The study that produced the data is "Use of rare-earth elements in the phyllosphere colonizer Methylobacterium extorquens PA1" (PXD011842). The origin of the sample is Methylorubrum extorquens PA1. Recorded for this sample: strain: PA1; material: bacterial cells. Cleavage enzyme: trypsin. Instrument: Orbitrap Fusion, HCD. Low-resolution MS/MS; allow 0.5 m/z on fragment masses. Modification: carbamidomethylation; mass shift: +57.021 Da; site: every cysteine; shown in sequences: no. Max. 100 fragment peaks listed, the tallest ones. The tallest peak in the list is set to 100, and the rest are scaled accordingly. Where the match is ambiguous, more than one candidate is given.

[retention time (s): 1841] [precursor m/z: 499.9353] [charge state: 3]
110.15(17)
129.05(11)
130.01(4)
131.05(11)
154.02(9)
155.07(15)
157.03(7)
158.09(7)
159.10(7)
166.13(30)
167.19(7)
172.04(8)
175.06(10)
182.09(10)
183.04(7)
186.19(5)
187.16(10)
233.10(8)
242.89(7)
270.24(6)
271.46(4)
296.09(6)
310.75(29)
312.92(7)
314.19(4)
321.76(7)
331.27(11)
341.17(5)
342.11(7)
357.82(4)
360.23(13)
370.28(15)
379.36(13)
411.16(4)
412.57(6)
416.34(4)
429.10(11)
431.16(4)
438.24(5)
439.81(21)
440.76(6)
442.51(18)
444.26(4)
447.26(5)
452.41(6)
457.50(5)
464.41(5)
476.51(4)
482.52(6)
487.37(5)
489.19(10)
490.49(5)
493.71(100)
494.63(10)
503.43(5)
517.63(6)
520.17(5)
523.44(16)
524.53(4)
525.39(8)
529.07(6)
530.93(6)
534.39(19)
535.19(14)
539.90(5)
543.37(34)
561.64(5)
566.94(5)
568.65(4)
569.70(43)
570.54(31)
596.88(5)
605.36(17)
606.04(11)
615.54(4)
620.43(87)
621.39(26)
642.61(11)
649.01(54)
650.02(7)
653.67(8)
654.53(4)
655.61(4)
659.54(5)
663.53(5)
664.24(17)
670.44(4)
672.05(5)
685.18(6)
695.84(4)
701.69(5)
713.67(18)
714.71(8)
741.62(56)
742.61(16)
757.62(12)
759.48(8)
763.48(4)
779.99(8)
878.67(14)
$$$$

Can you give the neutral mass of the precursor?
Mass (neutral) 1496.784 Da, computed as (m/z − 1.00728) × 3.

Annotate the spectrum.
y4: 360.23
y5: 523.44
y6: 620.43
y7: 757.62
y7++: 379.36
y8++: 429.10
y10++: 529.07
b6: 642.61
b7: 741.62
b8: 878.67
b8++: 439.81
b10++: 569.70
b11++: 605.36
imm. H: 110.15
y5 iso1: 524.53
y6 iso1: 621.39
b7 iso1: 742.61

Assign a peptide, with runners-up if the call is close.
RAVDSLVHPYAGGR
P(correct): 99%

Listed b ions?
b6, b7, b8, b10 and b11.

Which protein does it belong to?
Adenine phosphoribosyltransferase (apt, A9W0A8), residues 41 to 54.